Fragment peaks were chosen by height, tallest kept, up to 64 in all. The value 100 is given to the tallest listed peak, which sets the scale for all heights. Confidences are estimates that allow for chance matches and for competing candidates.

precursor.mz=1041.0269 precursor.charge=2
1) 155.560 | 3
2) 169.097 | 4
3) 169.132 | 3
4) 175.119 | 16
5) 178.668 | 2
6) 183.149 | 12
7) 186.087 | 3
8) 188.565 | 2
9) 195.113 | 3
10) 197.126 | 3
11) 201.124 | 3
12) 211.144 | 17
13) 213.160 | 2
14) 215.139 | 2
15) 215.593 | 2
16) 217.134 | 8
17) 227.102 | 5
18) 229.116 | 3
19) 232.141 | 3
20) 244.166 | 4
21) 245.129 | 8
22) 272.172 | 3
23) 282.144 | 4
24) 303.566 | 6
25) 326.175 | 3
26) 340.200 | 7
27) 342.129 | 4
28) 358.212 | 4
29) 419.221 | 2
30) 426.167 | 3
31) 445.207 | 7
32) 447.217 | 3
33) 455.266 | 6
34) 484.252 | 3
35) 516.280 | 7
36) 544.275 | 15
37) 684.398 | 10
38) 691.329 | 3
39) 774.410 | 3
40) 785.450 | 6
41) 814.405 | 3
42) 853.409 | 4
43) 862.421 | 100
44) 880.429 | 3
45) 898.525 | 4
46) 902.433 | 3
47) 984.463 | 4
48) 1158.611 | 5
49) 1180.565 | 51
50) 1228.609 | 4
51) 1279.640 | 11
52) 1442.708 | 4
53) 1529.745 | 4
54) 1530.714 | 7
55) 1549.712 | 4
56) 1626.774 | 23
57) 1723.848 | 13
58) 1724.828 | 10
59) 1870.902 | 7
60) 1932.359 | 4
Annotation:
| m/z | ion |
|---|---|
| 175.119 | y1 +R |
| 853.409 | y7 |
| 984.463 | y8 +M |
| 1180.565 | y10 +PV |
| 1279.640 | y11 +V |
| 1442.708 | y12 +Y |
| 1529.745 | y13 +S |
| 1626.774 | y14 +P |
| 1723.848 | y15 +P |
| 862.421 | y15 2+ |
| 1870.902 | y16 +F |
| 211.144 | b2 +LP |
| 358.212 | b3 +F |
| 455.266 | b4 +P |
| 340.200 | b3-H2O |
| 183.149 | a2 |
| 195.113 | int. PP |
| 201.124 | int. LS |
| 217.134 | int. PF-CO |
| 245.129 | int. PF |
| 282.144 | int. PPS |
| 445.207 | int. PPSY |
| 544.275 | int. PPSYV |
Best candidate: LPFPPSYVPVMFSELSDR
Posterior probability: 99%
PTMs: none
Theoretical neutral mass: 2080.0339 Da
Explained intensity: 70%
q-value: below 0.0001
Species: Bos taurus
Neutral mass: 2080.039 Da

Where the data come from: Organism(s): Bos taurus. Sample conditions: strain: German Holstein; material: kidney cortex and medulla; medium: total mixed ration, 15% crude protein. enzyme=trypsin. Instrument used: Q Exactive HF.